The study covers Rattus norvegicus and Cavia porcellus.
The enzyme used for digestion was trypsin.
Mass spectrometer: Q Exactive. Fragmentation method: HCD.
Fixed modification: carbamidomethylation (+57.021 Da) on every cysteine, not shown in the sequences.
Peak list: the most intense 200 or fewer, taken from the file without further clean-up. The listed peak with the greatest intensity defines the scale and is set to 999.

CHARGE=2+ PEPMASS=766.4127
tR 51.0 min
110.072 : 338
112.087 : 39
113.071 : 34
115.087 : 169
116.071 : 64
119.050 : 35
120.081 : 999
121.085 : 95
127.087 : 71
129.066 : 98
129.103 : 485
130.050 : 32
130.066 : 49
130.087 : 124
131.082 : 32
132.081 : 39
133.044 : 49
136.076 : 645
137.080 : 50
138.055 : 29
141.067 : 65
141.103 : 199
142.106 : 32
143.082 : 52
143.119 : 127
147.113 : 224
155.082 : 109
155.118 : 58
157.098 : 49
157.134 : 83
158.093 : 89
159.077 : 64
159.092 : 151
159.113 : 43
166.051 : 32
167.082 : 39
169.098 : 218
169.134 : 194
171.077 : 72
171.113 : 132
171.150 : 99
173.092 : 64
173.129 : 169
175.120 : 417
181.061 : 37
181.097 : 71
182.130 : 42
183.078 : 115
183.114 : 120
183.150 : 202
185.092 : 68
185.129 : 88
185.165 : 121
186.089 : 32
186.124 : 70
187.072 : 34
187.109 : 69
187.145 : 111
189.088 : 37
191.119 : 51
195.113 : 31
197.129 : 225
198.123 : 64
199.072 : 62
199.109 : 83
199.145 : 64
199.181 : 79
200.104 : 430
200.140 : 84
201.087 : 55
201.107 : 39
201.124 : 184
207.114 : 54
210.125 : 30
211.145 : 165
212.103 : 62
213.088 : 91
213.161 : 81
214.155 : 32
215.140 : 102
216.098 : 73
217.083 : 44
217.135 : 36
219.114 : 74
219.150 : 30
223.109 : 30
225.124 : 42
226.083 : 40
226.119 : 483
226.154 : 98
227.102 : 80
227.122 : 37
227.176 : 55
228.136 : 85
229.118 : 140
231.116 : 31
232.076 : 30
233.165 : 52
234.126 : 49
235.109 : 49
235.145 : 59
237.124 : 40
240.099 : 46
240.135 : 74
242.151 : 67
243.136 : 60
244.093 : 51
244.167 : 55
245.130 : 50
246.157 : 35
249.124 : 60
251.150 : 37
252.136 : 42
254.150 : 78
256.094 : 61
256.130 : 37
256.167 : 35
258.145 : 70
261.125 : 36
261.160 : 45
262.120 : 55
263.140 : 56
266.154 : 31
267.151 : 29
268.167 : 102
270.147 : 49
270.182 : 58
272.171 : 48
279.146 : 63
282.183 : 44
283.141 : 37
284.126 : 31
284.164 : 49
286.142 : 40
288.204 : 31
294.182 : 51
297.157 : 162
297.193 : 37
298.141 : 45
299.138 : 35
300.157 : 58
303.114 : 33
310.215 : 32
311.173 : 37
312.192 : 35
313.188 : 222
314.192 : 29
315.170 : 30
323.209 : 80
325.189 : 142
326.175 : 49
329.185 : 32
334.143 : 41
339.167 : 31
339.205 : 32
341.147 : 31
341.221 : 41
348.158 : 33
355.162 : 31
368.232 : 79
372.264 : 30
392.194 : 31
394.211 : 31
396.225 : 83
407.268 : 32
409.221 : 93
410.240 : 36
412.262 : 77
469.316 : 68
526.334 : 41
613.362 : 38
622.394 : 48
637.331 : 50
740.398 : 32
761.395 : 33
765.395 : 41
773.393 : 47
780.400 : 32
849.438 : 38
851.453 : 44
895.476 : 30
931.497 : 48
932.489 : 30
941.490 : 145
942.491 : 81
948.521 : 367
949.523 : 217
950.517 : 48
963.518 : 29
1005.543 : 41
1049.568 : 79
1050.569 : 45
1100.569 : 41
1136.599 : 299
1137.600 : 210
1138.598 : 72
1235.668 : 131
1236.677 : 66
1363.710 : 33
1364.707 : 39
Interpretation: APQVSTPTLVEYAR
Estimated confidence: 0.99
PTMs: none
Monoisotopic mass: 1530.8042 Da
Mass error: +4.3 ppm
Explained intensity: 24%
Cleavages seen: 9 of 13
From protein: Albumin (ALB, Q6WDN9)
Protein positions: 439-452
Order taken from the database: A1-P2, P7-L9, V10-E11
Ion assignments: imm. R-NH3 at 112.087; imm. Y at 136.076; imm. Y isotope at 137.080; a2 at 141.103; a2 isotope at 142.106; y1-NH3 at 158.093; b2 at 169.098; y1 at 175.120; y2 at 246.157; b3-H2O at 279.146; int. STP at 286.142; int. PTL-H2O at 294.182; b3 at 297.157; int. TPT at 300.157; int. PTL at 312.192; int. QVS at 315.170; int. PQV at 325.189; a4 at 368.232; y3-NH3 at 392.194; b4 at 396.225; y3 at 409.221; y5 at 637.331; y8-NH3 at 931.497; y8 at 948.521; y8 isotope at 949.523; y9 at 1049.568; y9 isotope at 1050.569; y10 at 1136.599; y10 isotope at 1137.600; y10 2nd isotope at 1138.598; y11 at 1235.668; y11 isotope at 1236.677